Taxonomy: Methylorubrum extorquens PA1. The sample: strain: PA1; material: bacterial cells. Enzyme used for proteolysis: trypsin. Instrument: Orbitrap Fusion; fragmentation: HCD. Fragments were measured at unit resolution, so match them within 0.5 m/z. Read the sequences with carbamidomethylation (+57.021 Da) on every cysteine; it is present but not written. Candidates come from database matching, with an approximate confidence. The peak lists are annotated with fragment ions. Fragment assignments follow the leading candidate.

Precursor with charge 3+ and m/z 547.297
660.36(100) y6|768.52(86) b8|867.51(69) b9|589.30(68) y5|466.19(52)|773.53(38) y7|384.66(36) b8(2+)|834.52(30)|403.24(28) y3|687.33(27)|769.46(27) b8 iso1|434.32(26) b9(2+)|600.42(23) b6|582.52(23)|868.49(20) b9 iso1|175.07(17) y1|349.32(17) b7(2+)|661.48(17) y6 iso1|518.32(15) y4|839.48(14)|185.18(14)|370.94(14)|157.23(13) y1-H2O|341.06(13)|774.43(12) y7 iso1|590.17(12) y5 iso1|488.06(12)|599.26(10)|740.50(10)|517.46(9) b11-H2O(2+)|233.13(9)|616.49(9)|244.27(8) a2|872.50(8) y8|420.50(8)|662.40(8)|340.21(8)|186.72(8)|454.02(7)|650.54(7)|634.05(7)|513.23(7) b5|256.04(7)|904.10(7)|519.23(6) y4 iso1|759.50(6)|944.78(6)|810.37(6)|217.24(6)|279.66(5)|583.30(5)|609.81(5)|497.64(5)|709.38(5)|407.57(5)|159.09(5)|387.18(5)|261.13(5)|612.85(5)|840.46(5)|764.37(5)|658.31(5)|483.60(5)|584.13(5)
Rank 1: DRGALSPAVIAADVER (prob. 99%)
PTMs: none
Formula: C69H118N22O24
Cleavages seen: 10 of 15
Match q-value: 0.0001
From protein: Outer membrane protein assembly factor BamA (bamA, B7KZG8)
Residues: 122-137
Measured neutral mass: 1638.869 Da